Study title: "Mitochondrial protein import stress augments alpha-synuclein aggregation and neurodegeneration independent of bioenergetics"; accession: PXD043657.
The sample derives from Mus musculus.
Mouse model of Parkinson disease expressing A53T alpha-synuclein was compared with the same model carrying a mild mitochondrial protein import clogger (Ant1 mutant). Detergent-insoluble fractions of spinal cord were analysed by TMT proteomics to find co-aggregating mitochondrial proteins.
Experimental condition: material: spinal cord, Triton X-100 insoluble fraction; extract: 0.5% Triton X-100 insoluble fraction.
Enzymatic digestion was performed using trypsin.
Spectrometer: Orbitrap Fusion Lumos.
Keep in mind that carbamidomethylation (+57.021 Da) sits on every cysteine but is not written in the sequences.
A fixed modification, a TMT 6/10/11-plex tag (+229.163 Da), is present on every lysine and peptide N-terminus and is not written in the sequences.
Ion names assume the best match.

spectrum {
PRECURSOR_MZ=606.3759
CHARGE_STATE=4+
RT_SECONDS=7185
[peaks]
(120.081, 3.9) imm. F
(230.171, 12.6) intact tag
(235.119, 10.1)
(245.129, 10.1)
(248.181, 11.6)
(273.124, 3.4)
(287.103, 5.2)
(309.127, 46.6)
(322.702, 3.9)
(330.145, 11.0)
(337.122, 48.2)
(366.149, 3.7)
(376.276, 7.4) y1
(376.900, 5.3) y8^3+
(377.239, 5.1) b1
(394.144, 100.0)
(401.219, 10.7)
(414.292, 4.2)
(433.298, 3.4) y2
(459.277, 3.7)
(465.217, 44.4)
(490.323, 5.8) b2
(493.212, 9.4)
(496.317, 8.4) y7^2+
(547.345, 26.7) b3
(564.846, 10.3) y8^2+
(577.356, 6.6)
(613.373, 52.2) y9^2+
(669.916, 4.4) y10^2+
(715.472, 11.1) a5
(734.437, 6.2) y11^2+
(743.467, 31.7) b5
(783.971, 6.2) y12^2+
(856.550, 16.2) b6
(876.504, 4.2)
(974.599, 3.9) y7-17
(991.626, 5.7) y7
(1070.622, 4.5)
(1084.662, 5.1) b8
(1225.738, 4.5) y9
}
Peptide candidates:
1. FLGPVIVEIPHFAALRGK, confident, 99%
Error: +3.3 ppm; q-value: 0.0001; Source protein: Ankyrin-2 (Ank2, Q8C8R3); Residues: 1040-1057; Taxon: Mus musculus; Stretches of unproven order: P4-V5, F12-R16